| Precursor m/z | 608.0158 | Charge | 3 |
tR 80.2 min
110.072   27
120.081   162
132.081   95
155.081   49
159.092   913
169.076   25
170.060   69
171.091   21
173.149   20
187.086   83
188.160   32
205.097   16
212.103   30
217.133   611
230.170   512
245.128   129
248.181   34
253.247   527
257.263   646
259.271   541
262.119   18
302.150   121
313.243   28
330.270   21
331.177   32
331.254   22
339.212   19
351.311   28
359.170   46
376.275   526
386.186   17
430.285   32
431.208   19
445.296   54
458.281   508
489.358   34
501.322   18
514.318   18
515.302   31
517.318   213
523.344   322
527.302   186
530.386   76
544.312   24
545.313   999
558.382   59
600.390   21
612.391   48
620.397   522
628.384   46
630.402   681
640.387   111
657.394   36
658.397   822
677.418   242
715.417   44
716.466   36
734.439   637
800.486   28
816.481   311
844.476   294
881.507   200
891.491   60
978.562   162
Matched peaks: 120.081 [F immonium]; 155.081 [int GP]; 159.092 [W immonium]; 205.097 [int FG]; 212.103 [int GGP]; 217.133 [int PF-CO]; 230.170 [tag ion]; 245.128 [int PF]; 262.119 [int FGG]; 302.150 [int PFG]; 339.212 [y4++]; 359.170 [int PFGG]; 376.275 [y1]; 430.285 [a1]; 431.208 [int WPF]; 458.281 [b1]; 517.318 [a2]; 523.344 [y2]; 527.302 [b2-H2O]; 545.313 [b2]; 620.397 [y3]; 630.402 [a3]; 640.387 [b3-H2O]; 658.397 [b3]; 677.418 [y4]; 734.439 [y5]; 816.481 [a4]; 844.476 [b4]; 881.507 [y6]; 978.562 [y7]
Candidate peptides:
* (tmt)-K(succ)SLWPFGGPFK(tmt) (fairly high, 90%)
Formula: C84[13C]8H134N16[15N]2O20
Monoisotopic mass: 1821.0231 Da
Error: +1.4 ppm
Intensity explained: 76%
Bonds covered: 10 of 10
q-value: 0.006
Protein: p54 protein (p54, O49927)
Protein positions: 278-288
Taxon: Pisum sativum
Neutral mass: 1821.026 Da
Order not fixed by the main ion series: none

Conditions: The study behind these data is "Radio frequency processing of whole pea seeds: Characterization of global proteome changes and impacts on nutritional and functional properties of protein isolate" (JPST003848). The sample under study is from Lathyrus oleraceus subsp. oleraceus. Yellow pea seeds were treated with radio frequency processing and the protein isolate was analysed by TMT-labelled global proteomics. Runs are fractions of two TMT plexes; the mixed conditions are labelled within each run. Recorded for this sample: material: seed protein isolate. Proteolysis: trypsin. Run on Q Exactive.